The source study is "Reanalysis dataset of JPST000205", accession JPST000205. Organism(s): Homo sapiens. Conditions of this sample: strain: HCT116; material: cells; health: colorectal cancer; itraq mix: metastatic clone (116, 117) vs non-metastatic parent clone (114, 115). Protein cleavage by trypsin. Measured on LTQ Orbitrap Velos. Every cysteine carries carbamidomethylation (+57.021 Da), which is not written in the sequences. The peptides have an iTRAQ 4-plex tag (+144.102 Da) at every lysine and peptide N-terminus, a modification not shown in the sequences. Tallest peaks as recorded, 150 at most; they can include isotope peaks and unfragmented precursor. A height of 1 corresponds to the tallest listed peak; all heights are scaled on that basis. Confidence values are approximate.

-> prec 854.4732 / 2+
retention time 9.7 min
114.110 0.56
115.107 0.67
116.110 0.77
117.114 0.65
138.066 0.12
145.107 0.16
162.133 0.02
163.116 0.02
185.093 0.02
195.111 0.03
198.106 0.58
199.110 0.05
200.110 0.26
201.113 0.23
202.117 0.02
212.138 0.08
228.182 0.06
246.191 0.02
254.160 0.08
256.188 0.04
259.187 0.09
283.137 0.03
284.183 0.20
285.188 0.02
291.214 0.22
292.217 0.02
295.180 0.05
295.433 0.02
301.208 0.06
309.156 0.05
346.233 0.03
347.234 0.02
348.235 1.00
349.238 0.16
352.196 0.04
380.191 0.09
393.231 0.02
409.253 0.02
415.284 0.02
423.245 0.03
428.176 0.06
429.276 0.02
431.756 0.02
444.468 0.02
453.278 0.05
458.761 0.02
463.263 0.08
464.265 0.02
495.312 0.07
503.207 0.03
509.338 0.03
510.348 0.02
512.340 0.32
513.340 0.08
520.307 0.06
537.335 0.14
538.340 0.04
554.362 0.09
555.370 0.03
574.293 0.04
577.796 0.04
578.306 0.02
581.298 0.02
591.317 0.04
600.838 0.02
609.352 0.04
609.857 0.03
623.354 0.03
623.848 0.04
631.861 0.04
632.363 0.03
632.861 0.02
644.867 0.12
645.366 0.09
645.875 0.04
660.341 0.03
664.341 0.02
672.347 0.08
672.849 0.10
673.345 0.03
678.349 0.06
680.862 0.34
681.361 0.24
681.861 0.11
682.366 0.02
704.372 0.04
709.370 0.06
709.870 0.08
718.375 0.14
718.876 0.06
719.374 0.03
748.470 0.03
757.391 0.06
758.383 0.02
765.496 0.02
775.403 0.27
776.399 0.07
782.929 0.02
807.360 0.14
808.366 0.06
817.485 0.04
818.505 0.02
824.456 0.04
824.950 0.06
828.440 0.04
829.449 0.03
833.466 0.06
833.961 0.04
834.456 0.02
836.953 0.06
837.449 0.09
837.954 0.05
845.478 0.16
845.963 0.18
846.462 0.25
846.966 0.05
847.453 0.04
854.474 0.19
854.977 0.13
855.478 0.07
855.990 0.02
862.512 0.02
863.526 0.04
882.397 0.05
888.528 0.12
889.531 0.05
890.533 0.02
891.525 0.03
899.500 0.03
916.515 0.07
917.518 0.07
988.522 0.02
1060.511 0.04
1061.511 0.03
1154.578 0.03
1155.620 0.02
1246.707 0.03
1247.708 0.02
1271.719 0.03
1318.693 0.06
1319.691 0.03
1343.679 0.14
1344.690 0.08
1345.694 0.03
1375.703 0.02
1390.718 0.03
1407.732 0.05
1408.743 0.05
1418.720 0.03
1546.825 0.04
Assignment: RPRPPNAPSQDGK [very strong]
Formula: C67[13C]6H122N24[15N]2O21
Calculated mass: 1706.9420 Da
Error: -5.9 ppm
Intensity explained: 64%
Bond coverage: 10 of 12
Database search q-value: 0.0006
From protein: Y-box-binding protein 3 (YBX3, P16989)
Position in protein: 338-350
Neutral mass: 1706.932 Da
Order taken from the database: P2-R3
Fragment matches:
ion	m/z
y(1)	291.214
y(2)	348.235
y(3)	463.263
y(4)	591.317
y(5)	678.349
y(6)	775.403
y(10)	1154.578
y(10)++	577.796
y(12)	1407.732
y(12)++	704.372
b(1)	301.208
b(3)	554.362
b(5)	748.470
b(6)	862.512
b(6)++	431.756
b(10)++	623.354
b(11)++	680.862
b(12)++	709.370
y(4)-NH3	574.293
y(5)-H2O	660.341
y(6)-H2O	757.391
y(6)-NH3	758.383
y(7)-H2O	828.440
y(12)-NH3	1390.718
b(3)-NH3	537.335
b(6)-NH3++	423.245
b(7)-NH3	916.515
b(7)-NH3++	458.761
b(11)-NH3	1343.679
b(11)-NH3++	672.347
parent-H2O++	845.478
parent-NH3++	845.963
parent++	854.474
int. PS	185.093
int. PP	195.111
int. PR	254.160
int. PNA	283.137
int. PPN	309.156
int. PPNA	380.191
int. PSQD	428.176
cleaved tag	145.107
reporter ion	114.110
reporter ion	115.107
reporter ion	116.110
reporter ion	117.114
y(1) M+1	292.217
y(2) M+1	349.238
y(3) M+1	464.265
b(3)-NH3 M+1	538.340
b(3) M+1	555.370
y(10)++ M+1	578.306
b(10)++ M+1	623.848
b(11)-NH3++ M+1	672.849
b(11)-NH3++ M+2	673.345
b(11)++ M+1	681.361
b(11)++ M+2	681.861
b(11)++ M+3	682.366
b(12)++ M+1	709.870
y(6) M+1	776.399
y(7)-H2O M+1	829.449
parent-NH3++ M+1	846.462
parent-NH3++ M+2	846.966
parent++ M+1	854.977
parent++ M+2	855.478
parent++ M+3	855.990
b(7)-NH3 M+1	917.518
b(11)-NH3 M+1	1344.690
b(11)-NH3 M+2	1345.694
y(12) M+1	1408.743